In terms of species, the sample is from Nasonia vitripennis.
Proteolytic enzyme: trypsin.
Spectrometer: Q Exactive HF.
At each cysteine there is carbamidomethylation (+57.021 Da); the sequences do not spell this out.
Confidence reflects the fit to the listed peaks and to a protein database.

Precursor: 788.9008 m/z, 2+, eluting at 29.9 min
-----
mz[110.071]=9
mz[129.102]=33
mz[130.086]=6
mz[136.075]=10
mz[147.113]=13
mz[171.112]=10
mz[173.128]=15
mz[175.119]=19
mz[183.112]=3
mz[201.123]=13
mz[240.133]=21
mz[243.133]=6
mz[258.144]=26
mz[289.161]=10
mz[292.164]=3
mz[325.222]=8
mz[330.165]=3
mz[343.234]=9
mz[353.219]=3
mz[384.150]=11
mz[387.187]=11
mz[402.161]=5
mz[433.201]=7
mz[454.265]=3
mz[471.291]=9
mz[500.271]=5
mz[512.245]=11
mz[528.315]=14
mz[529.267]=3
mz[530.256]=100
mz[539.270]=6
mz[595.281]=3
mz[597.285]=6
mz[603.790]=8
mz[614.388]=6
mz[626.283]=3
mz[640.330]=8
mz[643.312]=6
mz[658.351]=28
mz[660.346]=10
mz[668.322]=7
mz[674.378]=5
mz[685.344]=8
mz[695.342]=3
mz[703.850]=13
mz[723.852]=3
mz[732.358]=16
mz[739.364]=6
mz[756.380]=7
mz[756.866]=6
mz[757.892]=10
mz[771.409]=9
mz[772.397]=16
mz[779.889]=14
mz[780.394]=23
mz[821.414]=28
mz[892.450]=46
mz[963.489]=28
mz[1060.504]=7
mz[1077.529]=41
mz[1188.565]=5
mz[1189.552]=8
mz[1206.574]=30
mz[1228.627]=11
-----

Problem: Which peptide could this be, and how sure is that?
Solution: IGSLENAAYKPGGGDK
Reliability: firm, 99%

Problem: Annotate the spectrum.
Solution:
* 530.256 = y6
* 892.450 = y9
* 1077.529 = y11
* 129.102 = y1-H2O
* 1206.574 = y12
* 821.414 = y8
* 658.351 = y7
* 963.489 = y10
* 258.144 = b3
* 780.394 = precursor-NH3(2+)
* 240.133 = b3-H2O
* 732.358 = y15(2+)
* 173.128 = int(SL-CO)
* 779.889 = precursor-H2O(2+)
* 147.113 = y1
* 201.123 = int(SL)
* 703.850 = y14(2+)
* 384.150 = int(PGGGD)
* 512.245 = y6-H2O
* 387.187 = int(GSLE)
* 171.112 = b2
* 136.075 = imm Y
* 1189.552 = y12-NH3
* 685.344 = b7
* 603.790 = y12(2+)
* 433.201 = y5
* 756.380 = b8
* 668.322 = b7-NH3
* 1060.504 = y11-NH3
* 243.133 = int(LE)
* 539.270 = y11(2+)
* 597.285 = b6-NH3
* 739.364 = b8-NH3
* 130.086 = y1-NH3
* 500.271 = b5
* 1188.565 = y12-H2O
* 723.852 = y15-NH3(2+)
* 183.112 = int(SL-H2O)
* 292.164 = int(YK)
* 695.342 = y14-NH3(2+)
* 353.219 = b4-H2O
* 595.281 = y12-NH3(2+)
* 330.165 = int(SLE)

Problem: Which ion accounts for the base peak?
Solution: The signal at m/z 530.256 corresponds to y6, namely the last 6 residues (PGGGDK), charge 1+.

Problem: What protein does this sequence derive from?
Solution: Microtubule-associated protein (A0A7M7PY68), residues 166 to 181 (other genes whose proteins hold it: 3).

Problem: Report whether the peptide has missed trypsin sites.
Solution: Missed sites: 0.

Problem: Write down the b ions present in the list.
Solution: b2, b3, b5, b7 and b8.